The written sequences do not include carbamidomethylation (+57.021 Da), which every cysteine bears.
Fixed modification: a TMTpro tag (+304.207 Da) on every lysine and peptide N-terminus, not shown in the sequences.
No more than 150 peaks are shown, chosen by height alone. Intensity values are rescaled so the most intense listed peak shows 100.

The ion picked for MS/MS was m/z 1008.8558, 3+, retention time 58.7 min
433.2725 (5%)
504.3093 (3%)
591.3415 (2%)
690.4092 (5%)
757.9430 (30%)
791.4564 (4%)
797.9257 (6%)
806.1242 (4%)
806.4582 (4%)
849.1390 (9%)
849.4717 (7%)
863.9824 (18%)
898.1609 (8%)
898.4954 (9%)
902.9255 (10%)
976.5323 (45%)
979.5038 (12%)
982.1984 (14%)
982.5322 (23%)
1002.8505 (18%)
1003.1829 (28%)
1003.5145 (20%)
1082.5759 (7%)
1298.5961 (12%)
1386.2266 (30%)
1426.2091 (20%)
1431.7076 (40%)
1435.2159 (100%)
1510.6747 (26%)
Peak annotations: 433.2725: b1, 504.3093: b2, 591.3415: b3, 690.4092: b4, 757.9430: b8^2, 791.4564: b5, 863.9824: b10^2, 1002.8505: precursor-18^3, 1003.1829: precursor-18^3 13C, 1003.5145: precursor-18^3 13C2, 1082.5759: b7, 1298.5961: y7, 1510.6747: y9
Putative peptide: QASVTYQKPDKQEEFY[Phospho]A (99%)
Modified residues: phosphorylation on Y16
Backbone bonds with an ion: 8 of 16
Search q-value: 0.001
Taxon: Homo sapiens
Neutral mass: 3023.546 Da

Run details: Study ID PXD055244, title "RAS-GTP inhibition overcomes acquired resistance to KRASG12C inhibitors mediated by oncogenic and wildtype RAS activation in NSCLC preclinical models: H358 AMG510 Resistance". Source organism: Homo sapiens. Sample details: strain: NCI-H358; material: cells; mixed: parental and AMG510-resistant cells, untreated or AMG510-treated, 3 replicates each. For digestion, trypsin was used. The data come from Q Exactive.